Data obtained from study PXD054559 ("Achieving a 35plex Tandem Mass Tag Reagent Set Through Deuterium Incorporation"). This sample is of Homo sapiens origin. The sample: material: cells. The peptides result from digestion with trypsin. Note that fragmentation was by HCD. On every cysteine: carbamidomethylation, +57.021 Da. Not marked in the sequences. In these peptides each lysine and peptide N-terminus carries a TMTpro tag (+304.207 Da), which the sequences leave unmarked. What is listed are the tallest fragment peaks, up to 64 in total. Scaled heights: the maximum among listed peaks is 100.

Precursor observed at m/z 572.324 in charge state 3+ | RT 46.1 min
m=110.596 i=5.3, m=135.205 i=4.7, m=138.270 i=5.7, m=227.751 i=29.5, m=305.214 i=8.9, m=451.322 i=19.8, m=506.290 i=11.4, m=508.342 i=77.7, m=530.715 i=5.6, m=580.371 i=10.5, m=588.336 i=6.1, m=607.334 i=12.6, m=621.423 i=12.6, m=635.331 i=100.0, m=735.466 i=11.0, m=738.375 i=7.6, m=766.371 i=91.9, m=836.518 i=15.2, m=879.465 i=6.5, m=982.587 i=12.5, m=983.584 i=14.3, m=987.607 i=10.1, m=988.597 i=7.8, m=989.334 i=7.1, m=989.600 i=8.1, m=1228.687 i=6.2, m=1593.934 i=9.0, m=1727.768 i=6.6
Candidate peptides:
1) SNEMITNLGK	0.90
Modifications: only the fixed ones; Molecular formula: C61[13C]14H129N15[15N]4O23S; Calculated mass: 1713.9581 Da; Intensity explained: 72%; Cleavages seen: 8 of 9; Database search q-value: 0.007; Measured neutral mass: 1713.950 Da; Order not shown by the fragments: S1-N2
Explained peaks: 305.214 -> intact tag, 451.322 -> y1, 506.290 -> b2, 508.342 -> y2, 607.334 -> a3, 621.423 -> y3, 635.331 -> b3, 735.466 -> y4, 738.375 -> a4, 766.371 -> b4, 836.518 -> y5, 879.465 -> b5